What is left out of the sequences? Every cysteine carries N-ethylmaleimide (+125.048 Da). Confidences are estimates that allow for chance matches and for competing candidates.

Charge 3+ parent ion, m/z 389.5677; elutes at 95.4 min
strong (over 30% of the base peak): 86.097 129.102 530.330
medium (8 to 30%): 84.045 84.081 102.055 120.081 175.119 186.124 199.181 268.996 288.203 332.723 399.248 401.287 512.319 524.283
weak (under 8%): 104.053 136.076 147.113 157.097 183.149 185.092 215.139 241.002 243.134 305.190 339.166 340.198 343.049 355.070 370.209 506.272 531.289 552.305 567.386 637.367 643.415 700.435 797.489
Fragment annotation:
ion	m/z
y1	175.12
y2	288.20
y3	401.29
y4	530.33
y5	643.42
y6	700.44
y7	797.49
y7++	399.25
b2	186.12
b4	370.21
b6	524.28
b7	637.37
y4-H2O	512.32
b6-H2O	506.27
int(PS-CO)	157.10
int(PS)	185.09
int(LE-CO)	215.14
int(LE)	243.13
int(PSPG)	339.17
Imm-E-H2O	84.05
Imm-K-NH3	84.08
Imm-L/I	86.10
Imm-E	102.06
Potential peptides:
1. GKPSPGLELIR (confident)
Monoisotopic mass: 1165.6819 Da
Explained intensity: 71%
Cleavages seen: 8 of 10
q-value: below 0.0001

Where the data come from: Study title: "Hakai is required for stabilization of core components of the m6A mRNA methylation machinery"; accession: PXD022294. The biological material was derived from Drosophila melanogaster. The sample: strain: S2R+; material: cells; genotype: control knockdown (lacZ dsRNA). Digestion of the proteins employed trypsin. The measurements used Q Exactive Plus as the mass spectrometer and HCD for fragmentation.